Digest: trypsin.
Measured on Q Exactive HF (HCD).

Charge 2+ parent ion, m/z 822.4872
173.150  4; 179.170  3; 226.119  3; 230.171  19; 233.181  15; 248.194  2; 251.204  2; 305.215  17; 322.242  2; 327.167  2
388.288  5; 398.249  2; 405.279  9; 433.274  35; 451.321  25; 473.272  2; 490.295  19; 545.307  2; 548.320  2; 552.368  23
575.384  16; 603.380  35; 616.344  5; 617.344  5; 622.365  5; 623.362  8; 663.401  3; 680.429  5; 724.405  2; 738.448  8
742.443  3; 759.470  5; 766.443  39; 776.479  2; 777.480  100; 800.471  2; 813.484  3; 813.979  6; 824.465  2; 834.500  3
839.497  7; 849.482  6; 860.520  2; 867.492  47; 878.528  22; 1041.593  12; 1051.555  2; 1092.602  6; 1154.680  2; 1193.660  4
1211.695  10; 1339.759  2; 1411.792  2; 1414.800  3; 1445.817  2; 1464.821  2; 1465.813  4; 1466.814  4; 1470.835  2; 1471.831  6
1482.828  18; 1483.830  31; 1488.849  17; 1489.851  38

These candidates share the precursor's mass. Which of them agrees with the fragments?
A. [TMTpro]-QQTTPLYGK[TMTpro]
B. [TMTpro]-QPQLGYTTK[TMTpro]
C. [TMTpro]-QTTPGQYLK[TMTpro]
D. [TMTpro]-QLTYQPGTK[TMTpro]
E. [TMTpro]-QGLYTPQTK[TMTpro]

Best fit: E

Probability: 99%
Annotation: internal-PQ at 226.119; tag ion at 305.215; internal-TPQ at 327.167; a1 at 405.279; b1 at 433.274; y1 at 451.321; b2-NH3 at 473.272; b2 at 490.295; y2 at 552.368; a3 at 575.384; b3 at 603.380; y3-NH3 at 663.401; y3 at 680.429; a4 at 738.448; y4-H2O at 759.470; b4 at 766.443; y4 at 777.480; parent-H2O++ at 813.484; parent-NH3++ at 813.979; a5 at 839.497; b5-H2O at 849.482; y5-H2O at 860.520; b5 at 867.492; y5 at 878.528; y6 at 1041.593; b7 at 1092.602; y7 at 1154.680; b8 at 1193.660; y8 at 1211.695